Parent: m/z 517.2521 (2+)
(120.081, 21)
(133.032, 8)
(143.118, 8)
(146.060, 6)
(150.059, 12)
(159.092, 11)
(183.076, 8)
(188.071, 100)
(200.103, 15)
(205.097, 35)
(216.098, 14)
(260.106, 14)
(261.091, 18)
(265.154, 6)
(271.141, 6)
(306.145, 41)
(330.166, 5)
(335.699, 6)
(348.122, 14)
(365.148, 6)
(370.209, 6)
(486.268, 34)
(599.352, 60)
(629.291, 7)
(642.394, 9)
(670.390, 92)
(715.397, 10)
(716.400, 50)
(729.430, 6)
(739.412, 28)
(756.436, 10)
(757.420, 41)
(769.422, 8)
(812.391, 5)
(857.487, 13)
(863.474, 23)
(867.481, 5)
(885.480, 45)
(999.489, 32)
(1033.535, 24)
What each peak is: 159.092 = imm. W, 183.076 = b2-NH3, 200.103 = b2, 205.097 = y1, 271.141 = b3, 306.145 = y2, 629.291 = b6
Assignment: AQAQTEVTW, probability 90%
Modifications: none
Elemental formula: C45H68N12O16
Explained intensity: 14%
Bonds covered: 5 of 8
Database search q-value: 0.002
Source protein: Obscurin (OBSCN, Q5VST9)
Protein's organism: Homo sapiens

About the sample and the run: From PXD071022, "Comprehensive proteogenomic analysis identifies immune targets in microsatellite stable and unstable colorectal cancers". Organism of origin: Homo sapiens. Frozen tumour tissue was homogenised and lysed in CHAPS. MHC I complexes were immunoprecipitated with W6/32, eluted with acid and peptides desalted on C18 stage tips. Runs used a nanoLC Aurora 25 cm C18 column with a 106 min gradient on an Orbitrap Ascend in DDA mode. Sample details: material: primary tumor tissue (colon); clinical group: gastrointestinal stromal tumor; extract: HLA class I peptides (W6/32 immunoprecipitation). Measurement was carried out with no protease digestion. The mass spectrometer was Orbitrap Ascend.